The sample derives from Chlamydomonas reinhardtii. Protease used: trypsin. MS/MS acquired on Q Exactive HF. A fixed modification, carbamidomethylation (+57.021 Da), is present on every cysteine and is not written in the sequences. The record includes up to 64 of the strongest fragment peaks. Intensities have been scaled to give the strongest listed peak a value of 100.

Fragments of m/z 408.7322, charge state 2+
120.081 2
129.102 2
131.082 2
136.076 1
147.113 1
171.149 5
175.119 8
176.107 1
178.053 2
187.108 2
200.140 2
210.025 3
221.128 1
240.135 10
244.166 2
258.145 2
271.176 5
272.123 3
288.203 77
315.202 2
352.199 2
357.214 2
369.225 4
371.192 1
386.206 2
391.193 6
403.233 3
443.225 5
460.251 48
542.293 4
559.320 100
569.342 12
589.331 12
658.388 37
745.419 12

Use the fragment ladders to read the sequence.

Precursor m/z 408.7322, charge 2+, neutral mass 815.450 Da.

y series (read from the C-terminus; start 19.018, water plus a proton):
y1 175.119: +156.101 = R
y2 288.203: +113.084 = L/I
y3 403.233: +115.030 = D
y4 460.251: +57.018 = G
y5 559.320: +99.069 = V
y6 658.388: +99.068 = V
y7 745.419: +87.031 = S
Gap from the last y ion to MH+: 71.04 = A

Here is the b series, read from the N-terminus and starting from a proton (1.007):
b 258.145: +257.138 = maybe E + K, or R + T; order not shown
b 357.214: +99.069 = V

Matched peptide: ASVVGDLR. Calculated mass: 815.450 Da. Caveat: nothing in these steps tells L from I.

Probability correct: 99%
Ions assigned: 175.12 (y1) | 288.20 (y2) | 403.23 (y3) | 460.25 (y4) | 559.32 (y5) | 658.39 (y6) | 745.42 (y7) | 258.15 (b3) | 357.21 (b4) | 271.18 (y2-NH3) | 386.21 (y3-NH3) | 443.23 (y4-NH3) | 542.29 (y5-NH3) | 240.14 (b3-H2O) | 131.08 (a2) | 187.11 (internal-SV) | 272.12 (internal-VGD) | 371.19 (internal-VVGD)